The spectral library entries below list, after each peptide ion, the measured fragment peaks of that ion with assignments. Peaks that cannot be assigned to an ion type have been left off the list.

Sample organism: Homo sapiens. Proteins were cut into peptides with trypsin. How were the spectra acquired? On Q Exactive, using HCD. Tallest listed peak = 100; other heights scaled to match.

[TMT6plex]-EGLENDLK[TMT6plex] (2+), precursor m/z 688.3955
230.170 ... 100.0 = whole tag
331.218 ... 16.9 = a1
359.213 ... 27.1 = b1
376.275 ... 39.0 = y1
416.234 ... 14.3 = b2
489.360 ... 65.6 = y2
501.323 ... 13.5 = a3
529.318 ... 25.3 = b3
658.359 ... 18.1 = b4
679.885 ... 10.1 = precursor-NH3^2+
718.427 ... 20.2 = y4
772.404 ... 13.8 = b5
847.473 ... 8.2 = y5
887.431 ... 63.9 = b6
1017.576 ... 12.0 = y7
Posterior probability: 0.99

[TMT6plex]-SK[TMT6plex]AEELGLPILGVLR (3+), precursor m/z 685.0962
175.119 ... 32.3 = y1
183.149 ... 28.8 = int(LP-CO)
211.144 ... 16.2 = int(LP)
230.170 ... 45.4 = whole tag
270.181 ... 6.5 = int(LGV)
271.176 ... 14.6 = y2-NH3
324.229 ... 7.4 = int(LPI)
381.250 ... 8.9 = int(LGLP)
437.774 ... 27.6 = b4^2+
444.293 ... 20.1 = y4
502.295 ... 57.8 = b5^2+
557.377 ... 26.4 = y5
558.837 ... 27.1 = b6^2+
587.348 ... 100.0 = b7^2+
643.890 ... 59.6 = b8^2+
670.463 ... 10.4 = y6
692.417 ... 13.6 = b9^2+
748.959 ... 9.3 = b10^2+
767.513 ... 69.6 = y7
937.620 ... 20.9 = y9
1003.582 ... 9.2 = b5
1050.706 ... 14.9 = y10
1173.687 ... 14.1 = b7
1179.746 ... 11.4 = y11
1286.770 ... 12.9 = b8
Posterior probability: 0.99

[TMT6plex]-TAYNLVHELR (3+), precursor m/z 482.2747
136.076 ... 57.6 = Imm-Y
158.092 ... 10.4 = y1-NH3
175.119 ... 41.7 = y1
230.170 ... 58.6 = whole tag
237.134 ... 8.6 = int(VH)
239.114 ... 10.3 = int(HE-CO)
267.109 ... 20.0 = int(HE)
277.655 ... 19.4 = y4^2+
288.203 ... 53.9 = y2
331.218 ... 20.0 = b1
366.177 ... 10.3 = int(VHE)
374.259 ... 9.1 = a2
402.254 ... 71.4 = b2
417.245 ... 19.2 = y3
537.278 ... 7.0 = y4-NH3
537.323 ... 12.6 = a3
554.304 ... 61.4 = y4
565.318 ... 58.8 = b3
651.366 ... 19.7 = a4
653.373 ... 23.3 = y5
679.360 ... 100.0 = b4
764.453 ... 11.5 = a5
766.459 ... 8.4 = y6
792.445 ... 15.9 = b5
Posterior probability: 0.99

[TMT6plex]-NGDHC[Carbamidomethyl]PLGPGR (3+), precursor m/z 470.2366
133.043 ... 18.2 = Imm-C(cam)
155.081 ... 2.9 = int(GP)
158.092 ... 5.1 = y1-NH3
175.119 ... 11.8 = y1
230.170 ... 17.2 = whole tag
268.165 ... 2.4 = int(PLG)
312.167 ... 8.8 = y3-NH3
327.164 ... 17.1 = b4^2+
344.213 ... 3.0 = b1
369.189 ... 12.7 = y4-NH3
371.173 ... 2.5 = int(C[Carbamidomethyl]PL)
386.214 ... 26.5 = y4
401.234 ... 6.6 = b2
499.298 ... 15.5 = y5
516.261 ... 100.0 = b3
579.324 ... 5.4 = y6-NH3
596.352 ... 45.4 = y6
625.326 ... 8.3 = a4
635.309 ... 5.0 = b4-H2O
653.320 ... 18.8 = b4
756.384 ... 7.7 = y7
Posterior probability: 0.99

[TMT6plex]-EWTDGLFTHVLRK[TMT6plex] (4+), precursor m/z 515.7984
120.081 ... 46.6 = Imm-F
159.092 ... 12.6 = Imm-W
185.165 ... 12.4 = int(VL-CO)
209.140 ... 9.7 = int(HV-CO)
213.160 ... 8.0 = int(VL)
230.170 ... 78.5 = whole tag
237.135 ... 7.6 = int(HV)
239.114 ... 14.0 = int(TH)
331.218 ... 24.0 = a1
338.183 ... 9.6 = int(THV)
359.213 ... 73.5 = b1
372.768 ... 16.2 = y4^2+
376.276 ... 44.6 = y1
386.183 ... 11.1 = int(FTH)
432.785 ... 16.3 = y5-NH3^2+
441.298 ... 34.5 = y5^2+
491.822 ... 74.3 = y6^2+
545.293 ... 37.2 = b2
556.848 ... 9.9 = y7-NH3^2+
565.356 ... 100.0 = y7^2+
621.899 ... 12.0 = y8^2+
628.330 ... 15.2 = b3-H2O
628.435 ... 27.0 = y3-NH3
646.341 ... 17.5 = b3
650.409 ... 25.2 = y9^2+
707.922 ... 10.8 = y10^2+
727.507 ... 16.3 = y4-NH3
761.367 ... 43.5 = b4
818.389 ... 62.0 = b5
931.475 ... 8.1 = b6
Posterior probability: 0.99

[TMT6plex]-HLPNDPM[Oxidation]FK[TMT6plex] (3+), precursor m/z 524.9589
120.081 ... 6.1 = Imm-F
212.103 ... 6.9 = int(PN)
230.170 ... 81.8 = whole tag
245.095 ... 7.6 = int(PM[Oxidation])
327.130 ... 22.5 = int(PND)
339.235 ... 17.7 = a1
346.208 ... 5.5 = b4^2+
352.221 ... 15.9 = y4-CH4SO^2+
367.229 ... 100.0 = b1
376.276 ... 47.5 = y1
384.220 ... 9.9 = y4^2+
395.207 ... 7.8 = b5-NH3^2+
403.722 ... 13.0 = b5^2+
452.318 ... 11.7 = a2
480.313 ... 73.9 = b2
523.345 ... 64.2 = y2
606.382 ... 37.6 = y3-CH4SO
670.381 ... 11.5 = y3
691.404 ... 9.2 = b4
703.434 ... 27.2 = y4-CH4SO
767.431 ... 7.9 = y4
806.436 ... 18.0 = b5
Posterior probability: 0.99